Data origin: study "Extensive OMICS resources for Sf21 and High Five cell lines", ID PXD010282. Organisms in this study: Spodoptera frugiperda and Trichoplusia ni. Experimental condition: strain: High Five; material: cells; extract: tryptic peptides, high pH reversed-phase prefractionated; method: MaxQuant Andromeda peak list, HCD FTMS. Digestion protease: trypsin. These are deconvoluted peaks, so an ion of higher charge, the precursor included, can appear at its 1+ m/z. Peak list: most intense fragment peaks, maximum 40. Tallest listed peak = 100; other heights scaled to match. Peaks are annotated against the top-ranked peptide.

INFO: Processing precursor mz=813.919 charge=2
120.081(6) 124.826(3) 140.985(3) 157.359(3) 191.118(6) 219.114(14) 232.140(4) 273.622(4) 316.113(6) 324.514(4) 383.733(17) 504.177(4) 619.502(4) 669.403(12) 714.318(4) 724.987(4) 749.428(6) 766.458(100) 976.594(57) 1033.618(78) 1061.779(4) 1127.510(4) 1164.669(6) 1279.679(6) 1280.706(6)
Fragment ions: 120.081 = imm F; 191.118 = a2; 219.114 = b2; 232.140 = y2; 316.113 = AED internal; 383.733 = y8++; 669.403 = y7; 749.428 = y8-NH3; 766.458 = y8; 976.594 = y10; 1033.618 = y11; 1164.669 = y12; 1279.679 = y13
First choice: FAEDMGPLPPGALVGR
Certainty: 0.99
Other possibilities: -
Mods: none
Elemental formula: C73H115N19O21S
Share of listed intensity explained: 87%
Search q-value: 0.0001
Neutral mass: 1625.823 Da
Stretches of unproven order: F1-A2, P7-L8, P10-V14, G15-R16